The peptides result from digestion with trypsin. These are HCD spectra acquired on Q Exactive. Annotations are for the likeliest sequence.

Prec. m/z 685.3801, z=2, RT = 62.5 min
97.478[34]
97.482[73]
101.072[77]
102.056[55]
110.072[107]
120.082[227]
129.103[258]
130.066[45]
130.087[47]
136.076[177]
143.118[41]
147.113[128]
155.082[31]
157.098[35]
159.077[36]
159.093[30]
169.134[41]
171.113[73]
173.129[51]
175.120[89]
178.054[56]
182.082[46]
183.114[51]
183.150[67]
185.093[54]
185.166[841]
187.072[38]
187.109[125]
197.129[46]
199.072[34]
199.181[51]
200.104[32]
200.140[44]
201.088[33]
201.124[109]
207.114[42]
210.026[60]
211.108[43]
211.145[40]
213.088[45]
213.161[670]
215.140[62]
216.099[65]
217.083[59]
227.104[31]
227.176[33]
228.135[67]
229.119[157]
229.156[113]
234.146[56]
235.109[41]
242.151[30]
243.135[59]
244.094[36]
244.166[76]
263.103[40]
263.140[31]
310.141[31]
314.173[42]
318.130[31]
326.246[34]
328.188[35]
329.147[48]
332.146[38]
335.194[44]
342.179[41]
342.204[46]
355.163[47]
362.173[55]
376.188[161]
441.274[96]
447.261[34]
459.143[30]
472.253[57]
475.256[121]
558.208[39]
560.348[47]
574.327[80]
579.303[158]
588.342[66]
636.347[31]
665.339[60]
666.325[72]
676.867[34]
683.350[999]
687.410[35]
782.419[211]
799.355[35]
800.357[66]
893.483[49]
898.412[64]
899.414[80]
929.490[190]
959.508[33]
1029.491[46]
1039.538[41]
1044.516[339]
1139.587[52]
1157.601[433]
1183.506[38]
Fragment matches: 147.113: y1 +K | 234.146: y2 +S | 335.194: y3 +T | 472.253: y4 +H | 683.350: y6 +PN | 342.179: y6++ | 782.419: y7 +V | 929.490: y8 +F | 1044.516: y9 +D | 1157.601: y10 +L | 579.303: y10++ | 213.161: b2 +VI | 326.246: b3 +L | 441.274: b4 +D | 588.342: b5 +F | 687.410: b6 +V | 129.103: y1-H2O | 130.087: y1-NH3 | 665.339: y6-H2O | 666.325: y6-NH3 | 1139.587: y10-H2O | 185.166: a2 | 560.348: a5 | 676.867: p-NH3++ | 169.134: internal VP-CO | 197.129: internal VP | 199.181: internal IL-CO | 201.124: internal LD-CO | 227.176: internal IL | 229.119: internal LD | 235.109: internal DF-CO | 263.103: internal DF | 342.204: internal ILD | 362.173: internal DFV | 376.188: internal LDF | 475.256: internal LDFV | 110.072: immonium H | 120.082: immonium F
Sequences that fit:
* VILDFVPNHTSK - 99%
Modified residues: none | Elemental formula: C63H100N16O18 | Theoretical neutral mass: 1368.7402 Da | Share of listed intensity explained: 66% | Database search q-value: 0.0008